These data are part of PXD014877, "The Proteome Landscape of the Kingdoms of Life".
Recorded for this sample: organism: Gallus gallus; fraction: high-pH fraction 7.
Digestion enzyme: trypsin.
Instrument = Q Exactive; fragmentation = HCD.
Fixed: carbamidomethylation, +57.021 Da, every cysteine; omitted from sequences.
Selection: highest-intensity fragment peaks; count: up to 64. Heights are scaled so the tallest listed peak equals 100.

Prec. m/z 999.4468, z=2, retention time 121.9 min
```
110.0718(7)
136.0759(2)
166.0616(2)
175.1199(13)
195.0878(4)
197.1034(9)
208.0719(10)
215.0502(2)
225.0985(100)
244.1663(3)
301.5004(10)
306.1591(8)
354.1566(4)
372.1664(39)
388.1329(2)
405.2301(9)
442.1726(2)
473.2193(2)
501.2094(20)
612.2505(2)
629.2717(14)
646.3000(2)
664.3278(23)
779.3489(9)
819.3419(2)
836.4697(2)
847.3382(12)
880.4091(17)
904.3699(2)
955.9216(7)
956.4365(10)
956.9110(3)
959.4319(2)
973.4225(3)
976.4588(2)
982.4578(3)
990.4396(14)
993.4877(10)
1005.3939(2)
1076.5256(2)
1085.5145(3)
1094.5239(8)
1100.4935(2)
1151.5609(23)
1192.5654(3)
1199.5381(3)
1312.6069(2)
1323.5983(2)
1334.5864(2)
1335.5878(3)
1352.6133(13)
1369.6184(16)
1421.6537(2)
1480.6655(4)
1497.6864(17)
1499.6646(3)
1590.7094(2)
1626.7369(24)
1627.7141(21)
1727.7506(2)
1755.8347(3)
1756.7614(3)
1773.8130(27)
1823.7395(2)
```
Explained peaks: 175.1199 -> y1 +R, 306.1591 -> y2 +M, 405.2301 -> y3 +V, 664.3278 -> y5 +CV, 779.3489 -> y6 +D, 880.4091 -> y7 +T, 993.4877 -> y8 +L, 1094.5239 -> y9 +T, 1151.5609 -> y10 +G, 1369.6184 -> y11 +W[+31.9898], 1497.6864 -> y12 +Q, 1626.7369 -> y13 +E, 1773.8130 -> y14 +F, 955.9216 -> y15^2 +H, 225.0985 -> b2 +SH, 372.1664 -> b3 +F, 501.2094 -> b4 +E, 629.2717 -> b5 +Q, 847.3382 -> b6 +W[+31.9898], 904.3699 -> b7 +G, 1005.3939 -> b8 +T, 1334.5864 -> b11 +LTD, 1823.7395 -> b15, 976.4588 -> y8-NH3, 1076.5256 -> y9-H2O, 1352.6133 -> y11-NH3, 1480.6655 -> y12-NH3, 1756.7614 -> y14-NH3, 354.1566 -> b3-H2O, 612.2505 -> b5-NH3, 1100.4935 -> b9-H2O, 197.1034 -> a2, 819.3419 -> a6, 990.4396 -> precursor-H2O^2, 110.0718 -> immonium H, 1335.5878 -> b11 isotope
Top candidate: SHFEQW[+31.9898]GTLTDCVVMR - fairly confident
Chemical formula: C85H128N24O28S2 | Monoisotopic mass: 1996.8771 Da | Error: +1.0 ppm | Bonds covered: 14 of 15 | Observed mass: 1996.879 Da